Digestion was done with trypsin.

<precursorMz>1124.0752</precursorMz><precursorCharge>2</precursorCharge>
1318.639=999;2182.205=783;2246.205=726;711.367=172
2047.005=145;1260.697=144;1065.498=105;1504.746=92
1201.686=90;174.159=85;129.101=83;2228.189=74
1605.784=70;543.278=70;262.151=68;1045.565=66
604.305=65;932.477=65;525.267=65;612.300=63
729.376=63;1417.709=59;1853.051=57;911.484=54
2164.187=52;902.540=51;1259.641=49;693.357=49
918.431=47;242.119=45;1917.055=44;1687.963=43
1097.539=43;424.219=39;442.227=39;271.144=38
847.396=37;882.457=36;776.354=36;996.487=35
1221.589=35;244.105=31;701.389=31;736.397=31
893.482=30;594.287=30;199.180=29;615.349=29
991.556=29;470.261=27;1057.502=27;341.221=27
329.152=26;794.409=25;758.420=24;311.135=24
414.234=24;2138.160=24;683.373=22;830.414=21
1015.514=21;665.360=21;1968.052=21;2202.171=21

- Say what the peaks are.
  y2 at 262.151; y5 at 604.305; y7 at 776.354; y8 at 847.396; y9 at 918.431; y10 at 1065.498; y12 at 1221.589; y13 at 1318.639; y14 at 1417.709; y15 at 1504.746; y16 at 1605.784; y21 at 2047.005; b5 at 442.227; b5-H2O at 424.219; b10-H2O at 911.484; a5 at 414.234; internal PGSSLT at 543.278

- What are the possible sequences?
  TVPGSSLTSVPGVFAAGDVQDSR (probable)

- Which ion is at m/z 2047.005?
  Assignment for m/z 2047.005: y21, i.e. the last 21 residues (PGSSLTSVPGVFAAGDVQDSR), charge 1+.

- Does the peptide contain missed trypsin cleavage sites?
  The peptide contains none.